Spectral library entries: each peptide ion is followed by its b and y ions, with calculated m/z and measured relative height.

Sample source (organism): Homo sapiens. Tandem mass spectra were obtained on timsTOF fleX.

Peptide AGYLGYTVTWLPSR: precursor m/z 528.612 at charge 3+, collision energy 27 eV
mz=262.151, rel=49, assignment=y2
mz=292.129, rel=87, assignment=b3
mz=329.687, rel=94, assignment=y5(2+)
mz=359.204, rel=60, assignment=y3
mz=380.211, rel=78, assignment=y6(2+)
mz=405.213, rel=100, assignment=b4
mz=462.235, rel=40, assignment=b5
mz=472.288, rel=179, assignment=y4
mz=625.298, rel=150, assignment=b6
mz=646.854, rel=31, assignment=y11(2+)
mz=658.367, rel=999, assignment=y5
mz=726.346, rel=95, assignment=b7
mz=759.415, rel=638, assignment=y6
mz=825.414, rel=79, assignment=b8
mz=858.483, rel=150, assignment=y7
mz=926.462, rel=91, assignment=b9
mz=959.531, rel=86, assignment=y8
mz=1112.541, rel=59, assignment=b10
mz=1122.594, rel=110, assignment=y9
mz=1179.616, rel=38, assignment=y10

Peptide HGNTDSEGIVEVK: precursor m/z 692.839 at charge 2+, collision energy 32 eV
mz=410.178, rel=649, assignment=b4
mz=525.205, rel=830, assignment=b5
mz=741.280, rel=661, assignment=b7
mz=798.301, rel=688, assignment=b8
mz=911.385, rel=726, assignment=b9
mz=1010.454, rel=519, assignment=b10
mz=1139.496, rel=999, assignment=b11
mz=1190.590, rel=324, assignment=y11
mz=1238.565, rel=623, assignment=b12
mz=1247.611, rel=882, assignment=y12

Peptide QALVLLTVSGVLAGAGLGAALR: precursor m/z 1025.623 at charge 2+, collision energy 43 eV
mz=288.203, rel=659, assignment=y2
mz=313.187, rel=923, assignment=b3
mz=359.240, rel=405, assignment=y3
mz=412.255, rel=735, assignment=b4
mz=430.277, rel=631, assignment=y4
mz=487.299, rel=999, assignment=y5
mz=525.340, rel=113, assignment=b5
mz=600.383, rel=773, assignment=y6
mz=638.424, rel=481, assignment=b6
mz=657.404, rel=980, assignment=y7
mz=728.441, rel=669, assignment=y8
mz=739.471, rel=537, assignment=b7
mz=785.463, rel=613, assignment=y9
mz=838.540, rel=245, assignment=b8
mz=856.500, rel=443, assignment=y10
mz=925.572, rel=763, assignment=b9
mz=969.584, rel=519, assignment=y11
mz=982.593, rel=839, assignment=b10
mz=1068.652, rel=217, assignment=y12
mz=1081.662, rel=405, assignment=b11
mz=1125.674, rel=339, assignment=y13
mz=1194.746, rel=575, assignment=b12
mz=1212.706, rel=659, assignment=y14
mz=1265.783, rel=547, assignment=b13
mz=1311.774, rel=659, assignment=y15
mz=1412.822, rel=415, assignment=y16

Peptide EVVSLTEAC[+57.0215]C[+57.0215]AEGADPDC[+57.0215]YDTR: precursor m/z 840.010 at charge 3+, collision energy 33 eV
mz=276.167, rel=363, assignment=y2
mz=328.187, rel=310, assignment=b3
mz=357.647, rel=348, assignment=y5(2+)
mz=391.194, rel=132, assignment=y3
mz=415.219, rel=307, assignment=b4
mz=463.687, rel=916, assignment=y7(2+)
mz=521.201, rel=711, assignment=y8(2+)
mz=528.303, rel=250, assignment=b5
mz=554.257, rel=178, assignment=y4
mz=556.719, rel=299, assignment=y9(2+)
mz=585.230, rel=583, assignment=y10(2+)
mz=629.350, rel=269, assignment=b6
mz=649.751, rel=148, assignment=y11(2+)
mz=714.288, rel=322, assignment=y5
mz=758.393, rel=280, assignment=b7
mz=765.285, rel=371, assignment=y13(2+)
mz=829.315, rel=333, assignment=y6
mz=829.430, rel=999, assignment=b8
mz=845.301, rel=159, assignment=y14(2+)
mz=880.819, rel=401, assignment=y15(2+)
mz=926.367, rel=685, assignment=y7
mz=945.340, rel=288, assignment=y16(2+)
mz=989.461, rel=284, assignment=b9
mz=995.864, rel=231, assignment=y17(2+)
mz=1041.394, rel=598, assignment=y8
mz=1095.922, rel=291, assignment=y19(2+)
mz=1112.431, rel=715, assignment=y9
mz=1145.456, rel=534, assignment=y20(2+)
mz=1149.491, rel=223, assignment=b10
mz=1169.453, rel=405, assignment=y10
mz=1220.529, rel=151, assignment=b11
mz=1298.495, rel=185, assignment=y11
mz=1349.571, rel=189, assignment=b12
mz=1369.532, rel=140, assignment=y12
mz=1406.593, rel=314, assignment=b13
mz=1477.630, rel=204, assignment=b14
mz=1592.657, rel=185, assignment=b15

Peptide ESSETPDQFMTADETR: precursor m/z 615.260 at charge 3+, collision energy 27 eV
mz=405.209, rel=260, assignment=y3
mz=433.157, rel=426, assignment=b4
mz=485.719, rel=473, assignment=y8(2+)
mz=520.236, rel=438, assignment=y4
mz=534.204, rel=189, assignment=b5
mz=549.748, rel=420, assignment=y9(2+)
mz=591.273, rel=999, assignment=y5
mz=607.261, rel=792, assignment=y10(2+)
mz=655.788, rel=301, assignment=y11(2+)
mz=692.321, rel=804, assignment=y6
mz=706.312, rel=620, assignment=y12(2+)
mz=746.284, rel=455, assignment=b7
mz=823.361, rel=644, assignment=y7
mz=874.342, rel=620, assignment=b8
mz=970.430, rel=585, assignment=y8
mz=1021.411, rel=154, assignment=b9
mz=1310.568, rel=59, assignment=y11

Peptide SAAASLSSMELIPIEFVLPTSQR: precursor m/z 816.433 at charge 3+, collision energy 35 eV
mz=301.151, rel=326, assignment=b4
mz=388.183, rel=362, assignment=b5
mz=491.257, rel=463, assignment=y4
mz=501.267, rel=543, assignment=b6
mz=538.790, rel=333, assignment=y9(2+)
mz=588.299, rel=478, assignment=b7
mz=588.310, rel=948, assignment=y5
mz=643.859, rel=492, assignment=y11(2+)
mz=675.331, rel=999, assignment=b8
mz=700.401, rel=536, assignment=y12(2+)
mz=701.394, rel=550, assignment=y6
mz=800.462, rel=304, assignment=y7
mz=806.371, rel=253, assignment=b9
mz=821.464, rel=391, assignment=y14(2+)
mz=930.500, rel=398, assignment=y16(2+)
mz=935.414, rel=637, assignment=b10
mz=947.531, rel=666, assignment=y8
mz=1048.498, rel=579, assignment=b11
mz=1076.573, rel=326, assignment=y9
mz=1109.593, rel=348, assignment=y20(2+)
mz=1161.582, rel=572, assignment=b12
mz=1189.658, rel=348, assignment=y10
mz=1286.710, rel=398, assignment=y11
mz=1371.719, rel=319, assignment=b14
mz=1500.761, rel=261, assignment=b15

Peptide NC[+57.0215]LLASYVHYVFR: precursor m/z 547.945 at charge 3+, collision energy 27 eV
mz=275.081, rel=293, assignment=b2
mz=322.187, rel=197, assignment=y2
mz=361.193, rel=245, assignment=y5(2+)
mz=388.165, rel=133, assignment=b3
mz=421.256, rel=150, assignment=y3
mz=492.259, rel=283, assignment=y7(2+)
mz=501.249, rel=150, assignment=b4
mz=535.775, rel=137, assignment=y8(2+)
mz=571.293, rel=147, assignment=y9(2+)
mz=572.286, rel=231, assignment=b5
mz=584.319, rel=93, assignment=y4
mz=611.290, rel=69, assignment=b10(2+)
mz=627.835, rel=999, assignment=y10(2+)
mz=684.377, rel=424, assignment=y11(2+)
mz=721.378, rel=175, assignment=y5
mz=820.446, rel=172, assignment=y6
mz=983.510, rel=93, assignment=y7
mz=1070.542, rel=71, assignment=y8
mz=1141.579, rel=123, assignment=y9
mz=1254.663, rel=102, assignment=y10